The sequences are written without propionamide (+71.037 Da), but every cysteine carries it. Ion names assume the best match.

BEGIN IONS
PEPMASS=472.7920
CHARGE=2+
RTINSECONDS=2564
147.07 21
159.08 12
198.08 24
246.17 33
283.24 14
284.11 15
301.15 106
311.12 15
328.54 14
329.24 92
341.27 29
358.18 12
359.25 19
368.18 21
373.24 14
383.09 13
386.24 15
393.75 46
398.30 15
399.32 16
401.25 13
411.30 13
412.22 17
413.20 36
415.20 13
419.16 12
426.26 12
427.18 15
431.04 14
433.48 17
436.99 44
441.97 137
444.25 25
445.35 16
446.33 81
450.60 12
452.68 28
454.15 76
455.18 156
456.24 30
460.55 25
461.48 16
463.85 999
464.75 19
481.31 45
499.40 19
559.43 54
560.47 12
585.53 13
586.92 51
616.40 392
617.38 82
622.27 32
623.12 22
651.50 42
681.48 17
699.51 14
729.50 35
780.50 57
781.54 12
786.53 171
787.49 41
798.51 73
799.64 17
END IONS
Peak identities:
147.07 y1
198.08 b3-H2O
246.17 y2
301.15 a4
329.24 b4
341.27 y3-H2O
368.18 b5-H2O
393.75 y8^2
444.25 y9^2
446.33 y4
463.85 precursor-H2O^2
481.31 b6-H2O
559.43 y5
560.47 y5 13C
616.40 y6
617.38 y6 13C
729.50 y7
780.50 b9-H2O
781.54 b9-H2O 13C
786.53 y8
787.49 y8 13C
798.51 b9
799.64 b9 13C
Assignment: GTGLGLSLVK
Probability: 70%
Lower-ranked matches: GTGLGLSIVK, 30%
Precursor neutral mass: 943.569 Da

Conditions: Metaproteomics of a methanogenic limonene-degrading enrichment culture containing Methanosaeta and the Omnitrophica (OP3) epibiont Candidatus Velamenicoccus archaeovorus, to study its predatory metabolism. Two replicate cultures were split by differential centrifugation into three cell fractions (10kS cells, 100S aggregates, 100S cells), each separated by SDS-PAGE into 10 gel slices. Sample details: run type: fraction series; organism: Methanosaeta and Candidatus Velamenicoccus archaeovorus (enrichment culture); material: cells; medium: methanogenic medium with limonene as carbon source; fraction: gel slice 01. The digest was prepared with trypsin. Instrument = LTQ Orbitrap Velos; fragmentation = CID. The fragment scans are low resolution (about ±0.5 m/z).